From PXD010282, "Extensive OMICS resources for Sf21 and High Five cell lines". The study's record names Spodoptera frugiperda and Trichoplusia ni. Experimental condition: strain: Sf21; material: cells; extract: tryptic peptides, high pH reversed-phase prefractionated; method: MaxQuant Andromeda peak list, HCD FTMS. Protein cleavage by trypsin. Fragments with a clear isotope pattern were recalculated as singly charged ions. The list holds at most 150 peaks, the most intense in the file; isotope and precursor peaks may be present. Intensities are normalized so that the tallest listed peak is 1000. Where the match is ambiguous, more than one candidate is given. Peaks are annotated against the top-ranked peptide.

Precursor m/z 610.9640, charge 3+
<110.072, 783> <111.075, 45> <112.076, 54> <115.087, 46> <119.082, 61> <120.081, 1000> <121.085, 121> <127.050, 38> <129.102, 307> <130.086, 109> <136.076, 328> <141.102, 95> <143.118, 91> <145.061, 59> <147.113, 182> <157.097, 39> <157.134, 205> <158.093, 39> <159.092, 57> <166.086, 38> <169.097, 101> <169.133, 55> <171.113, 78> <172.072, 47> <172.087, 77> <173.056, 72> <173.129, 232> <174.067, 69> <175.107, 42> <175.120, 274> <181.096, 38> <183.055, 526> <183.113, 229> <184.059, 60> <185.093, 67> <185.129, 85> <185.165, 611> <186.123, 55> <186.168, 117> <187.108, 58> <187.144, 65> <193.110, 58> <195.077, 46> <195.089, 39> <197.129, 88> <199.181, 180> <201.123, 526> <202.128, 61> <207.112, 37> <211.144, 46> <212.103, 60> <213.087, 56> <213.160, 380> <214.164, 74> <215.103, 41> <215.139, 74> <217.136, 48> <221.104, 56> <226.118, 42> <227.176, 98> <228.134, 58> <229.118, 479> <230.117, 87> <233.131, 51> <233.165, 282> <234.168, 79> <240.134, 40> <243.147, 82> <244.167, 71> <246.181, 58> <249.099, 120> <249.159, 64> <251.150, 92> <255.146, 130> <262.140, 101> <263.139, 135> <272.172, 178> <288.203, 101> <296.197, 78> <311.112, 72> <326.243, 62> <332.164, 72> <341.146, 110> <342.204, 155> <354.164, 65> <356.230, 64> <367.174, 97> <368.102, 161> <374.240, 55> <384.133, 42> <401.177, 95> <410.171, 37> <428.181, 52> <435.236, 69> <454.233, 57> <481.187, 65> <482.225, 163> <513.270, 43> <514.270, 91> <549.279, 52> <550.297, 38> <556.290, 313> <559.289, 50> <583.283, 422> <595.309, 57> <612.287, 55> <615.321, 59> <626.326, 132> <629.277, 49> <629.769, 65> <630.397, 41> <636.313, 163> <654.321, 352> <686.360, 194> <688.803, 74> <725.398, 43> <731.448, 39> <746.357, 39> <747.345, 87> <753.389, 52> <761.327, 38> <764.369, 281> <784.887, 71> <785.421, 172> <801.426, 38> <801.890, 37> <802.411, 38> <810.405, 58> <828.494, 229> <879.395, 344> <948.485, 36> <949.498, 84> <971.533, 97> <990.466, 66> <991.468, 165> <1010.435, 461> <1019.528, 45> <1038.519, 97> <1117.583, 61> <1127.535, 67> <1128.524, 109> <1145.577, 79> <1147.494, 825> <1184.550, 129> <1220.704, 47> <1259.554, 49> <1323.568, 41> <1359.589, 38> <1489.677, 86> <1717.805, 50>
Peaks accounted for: y1 (175.120), y2 (272.172), y3 (435.236), y4 (549.279), y5 (636.313), y6 (764.369), y7 (879.395), y8 (1010.435), y9 (1147.494), y11++ (688.803), y12 (1489.677), y13++ (801.890), y14 (1717.805), b2 (229.118), b3 (342.204), y1-NH3 (158.093), y2-NH3 (255.146), y6-H2O (746.357), y6-NH3 (747.345), y10-H2O++ (629.277), y10-NH3++ (629.769), a2 (201.123), internal-TQH (367.174), internal-HMD (384.133), imm H (110.072), imm Y (136.076), imm H M+1 (111.075), a2 M+1 (202.128)
Peptide call: LDLLTQHMDQSNYPR
Est. probability: 0.99
Elemental formula: C78H123N23O26S; Precursor mass error: -1.6 ppm; Matched intensity: 31%; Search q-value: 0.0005